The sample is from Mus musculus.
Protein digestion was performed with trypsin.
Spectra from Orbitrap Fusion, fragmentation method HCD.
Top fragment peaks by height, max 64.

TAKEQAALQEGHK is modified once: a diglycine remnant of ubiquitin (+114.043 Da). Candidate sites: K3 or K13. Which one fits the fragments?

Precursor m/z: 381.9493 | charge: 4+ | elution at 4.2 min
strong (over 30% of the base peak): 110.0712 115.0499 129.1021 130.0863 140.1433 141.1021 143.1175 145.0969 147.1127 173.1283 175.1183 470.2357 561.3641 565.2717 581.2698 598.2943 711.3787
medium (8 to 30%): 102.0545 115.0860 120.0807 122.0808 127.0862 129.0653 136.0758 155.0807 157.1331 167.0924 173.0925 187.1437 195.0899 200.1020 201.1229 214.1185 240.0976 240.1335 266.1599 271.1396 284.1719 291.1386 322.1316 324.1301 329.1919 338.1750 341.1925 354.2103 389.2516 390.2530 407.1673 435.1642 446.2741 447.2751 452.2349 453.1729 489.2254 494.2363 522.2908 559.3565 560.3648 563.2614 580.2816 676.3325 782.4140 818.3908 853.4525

Looking at y1 at 147.1127, y4 at 470.2357 and y5 at 598.2943, the match is with K3, not with K13. The peptide is TAK(+114.04)EQAALQEGHK, with the modification on K3.

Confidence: 99%
Fragment annotation: 129.1021 -> y1-H2O | 581.2698 -> y5-NH3 | 110.0712 -> immonium H | 145.0969 -> a2 | 147.1127 -> y1 | 470.2357 -> y4 | 130.0863 -> y1-NH3 | 598.2943 -> y5 | 711.3787 -> y6 | 173.0925 -> b2 | 284.1719 -> y2 | 580.2816 -> y5-H2O | 341.1925 -> y3 | 271.1396 -> int QAA | 291.1386 -> y5-NH3++ | 324.1301 -> int EGH | 782.4140 -> y7 | 102.0545 -> immonium E | 853.4525 -> y8 | 155.0807 -> b2-H2O | 200.1020 -> y5+++ | 266.1599 -> y2-H2O